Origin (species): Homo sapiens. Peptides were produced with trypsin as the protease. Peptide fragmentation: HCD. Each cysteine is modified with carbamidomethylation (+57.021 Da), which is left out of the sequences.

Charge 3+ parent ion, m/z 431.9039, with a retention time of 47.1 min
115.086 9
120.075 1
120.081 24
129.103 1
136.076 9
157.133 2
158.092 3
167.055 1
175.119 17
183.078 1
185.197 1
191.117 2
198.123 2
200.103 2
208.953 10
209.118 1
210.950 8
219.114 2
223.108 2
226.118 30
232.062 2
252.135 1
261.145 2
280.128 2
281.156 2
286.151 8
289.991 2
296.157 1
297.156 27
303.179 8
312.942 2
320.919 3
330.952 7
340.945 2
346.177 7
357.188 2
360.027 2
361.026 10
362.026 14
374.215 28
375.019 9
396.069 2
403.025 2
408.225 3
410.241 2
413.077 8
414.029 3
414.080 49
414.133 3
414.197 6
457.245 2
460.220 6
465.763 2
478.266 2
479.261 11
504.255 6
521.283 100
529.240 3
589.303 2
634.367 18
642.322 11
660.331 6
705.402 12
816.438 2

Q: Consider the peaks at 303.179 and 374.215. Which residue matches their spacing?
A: A gap of 71.036 fits alanine (A), residue mass 71.037.

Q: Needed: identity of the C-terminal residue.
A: It is arginine (R).

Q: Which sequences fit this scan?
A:
- YSIPQAIFAQR: 0.99

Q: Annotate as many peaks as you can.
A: y(1) +R 175.119 | y(2) +Q 303.179 | y(3) +A 374.215 | y(4) +F 521.283 | y(4)^2 261.145 | y(5) +I 634.367 | y(6) +A 705.402 | y(8)^2 +PQ 465.763 | b(5) 589.303 | b(6) +A 660.331 | y(1)-17 158.092 | y(2)-17 286.151 | y(3)-17 357.188 | y(4)-17 504.255 | y(7)-17 816.438 | y(8)-17^2 457.245 | b(3)-18 346.177 | b(6)-18 642.322 | a(2) 223.108 | int(FA-28) 191.117 | int(PQ-28) 198.123 | int(QA) 200.103 | int(FA) 219.114 | int(PQ) 226.118 | int(PQA) 297.156 | int(IPQA) 410.241 | imm(F) 120.081 | imm(Y) 136.076

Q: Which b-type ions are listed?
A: b5 and b6.

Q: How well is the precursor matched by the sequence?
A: The deviation from the calculated m/z of 431.9032 is +1.7 ppm.